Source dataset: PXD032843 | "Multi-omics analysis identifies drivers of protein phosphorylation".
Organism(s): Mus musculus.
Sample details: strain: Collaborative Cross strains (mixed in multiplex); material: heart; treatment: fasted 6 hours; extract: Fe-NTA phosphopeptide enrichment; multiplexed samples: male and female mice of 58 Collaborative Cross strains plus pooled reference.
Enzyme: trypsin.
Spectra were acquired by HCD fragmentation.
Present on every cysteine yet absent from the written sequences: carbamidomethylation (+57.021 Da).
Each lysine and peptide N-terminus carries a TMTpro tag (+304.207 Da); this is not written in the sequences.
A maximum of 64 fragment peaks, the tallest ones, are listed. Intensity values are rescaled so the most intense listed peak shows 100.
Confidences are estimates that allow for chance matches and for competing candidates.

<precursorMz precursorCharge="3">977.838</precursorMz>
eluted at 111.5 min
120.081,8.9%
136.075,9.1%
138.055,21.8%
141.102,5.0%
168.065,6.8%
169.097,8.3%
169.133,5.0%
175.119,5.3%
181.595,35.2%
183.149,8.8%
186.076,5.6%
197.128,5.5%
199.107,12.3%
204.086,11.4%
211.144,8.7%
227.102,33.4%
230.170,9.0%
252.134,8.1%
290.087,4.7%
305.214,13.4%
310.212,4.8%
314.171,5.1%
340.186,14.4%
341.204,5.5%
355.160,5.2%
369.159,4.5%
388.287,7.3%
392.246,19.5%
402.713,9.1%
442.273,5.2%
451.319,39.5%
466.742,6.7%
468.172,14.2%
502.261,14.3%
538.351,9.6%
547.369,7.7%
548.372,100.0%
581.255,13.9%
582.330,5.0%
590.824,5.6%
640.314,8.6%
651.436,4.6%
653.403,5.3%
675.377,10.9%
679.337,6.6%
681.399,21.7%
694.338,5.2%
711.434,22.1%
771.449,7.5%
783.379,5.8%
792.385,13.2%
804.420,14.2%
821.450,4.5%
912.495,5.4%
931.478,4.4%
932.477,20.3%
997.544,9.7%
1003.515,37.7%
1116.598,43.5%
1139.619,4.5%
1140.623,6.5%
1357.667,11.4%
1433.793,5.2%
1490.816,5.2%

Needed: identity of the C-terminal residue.
K (lysine).

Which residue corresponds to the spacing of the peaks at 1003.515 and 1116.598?
Gap of 113.083 observed, consistent with residue mass 113.084 for leucine or isoleucine (L/I).

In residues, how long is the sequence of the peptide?
Peptide length = 20 residues.

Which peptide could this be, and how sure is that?
SPWEQAIGS[+79.9663]DPELLEALYPK
Match confidence: almost certain
Other candidates: none

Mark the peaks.
451.319 is y1, 548.372 is y2, 711.434 is y3, 392.246 is b1, 675.377 is b3, 804.420 is b4, 932.477 is b5, 1003.515 is b6, 1116.598 is b7, 681.399 is y9-H2O²⁺, 1357.667 is b10-H3PO4, 199.107 is int. PE-CO, 227.102 is int. PE, 314.171 is int. LEA, 340.186 is int. PEL, 136.075 is imm Y, 305.214 is tag ion

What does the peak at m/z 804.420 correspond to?
The identity of the m/z 804.420 peak is b4: the first 4 residues (SPWE), charge 1+.

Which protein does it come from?
Myozenin-2 (Myoz2, Q9JJW5), residues 150 to 169.